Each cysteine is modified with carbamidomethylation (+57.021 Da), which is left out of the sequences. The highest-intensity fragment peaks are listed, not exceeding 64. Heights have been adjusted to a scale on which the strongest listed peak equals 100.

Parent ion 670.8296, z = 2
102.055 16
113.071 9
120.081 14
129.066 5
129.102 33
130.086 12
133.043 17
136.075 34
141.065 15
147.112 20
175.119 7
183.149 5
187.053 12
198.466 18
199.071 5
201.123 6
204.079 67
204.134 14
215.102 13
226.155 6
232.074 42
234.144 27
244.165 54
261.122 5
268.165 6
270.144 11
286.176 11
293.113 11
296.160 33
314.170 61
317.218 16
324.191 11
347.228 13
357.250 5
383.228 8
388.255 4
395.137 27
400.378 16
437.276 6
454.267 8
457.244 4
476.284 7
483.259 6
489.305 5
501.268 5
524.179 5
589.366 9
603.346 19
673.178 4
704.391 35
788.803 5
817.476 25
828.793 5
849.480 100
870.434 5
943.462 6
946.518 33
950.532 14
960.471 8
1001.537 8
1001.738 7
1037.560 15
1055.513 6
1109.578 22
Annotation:
* 147.112 = y1 +K
* 204.134 = y2 +G
* 317.218 = y3 +L
* 388.255 = y4 +A
* 489.305 = y5 +T
* 603.346 = y6 +N
* 704.391 = y7 +T
* 817.476 = y8 +L
* 946.518 = y9 +E
* 1109.578 = y10 +Y
* 232.074 = b2 +CA
* 395.137 = b3 +Y
* 524.179 = b4 +E
* 129.102 = y1-H2O
* 130.086 = y1-NH3
* 133.043 = a1
* 204.079 = a2
* 268.165 = int(TAL-H2O)
* 286.176 = int(TAL)
* 102.055 = immonium E
* 136.075 = immonium Y
Shortlist:
1. CAYELTNTALGK	almost certain, 99%
Calculated mass: 1339.6442 Da
Share of listed intensity explained: 44%
Bonds covered: 10 of 11
From protein: Putative syntaxin binding protein-1,2,3 (A0A3Q0KLU6)
Protein's organism: Schistosoma mansoni
Neutral mass: 1339.645 Da
Residues whose order the peaks leave open: C1-A2
Probable co-eluting peptide: SSESTPYITISR [z=2] - y1 175.119, y4 476.284, y5 589.366, y7 849.480, y8 950.532, y9 1037.560

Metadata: Sample origin: Schistosoma mansoni. The sample: material: esophageal fragment of adult worm; time: adult, 45 days after mouse infection. The proteins underwent trypsin digestion. Source instrument: Q Exactive HF.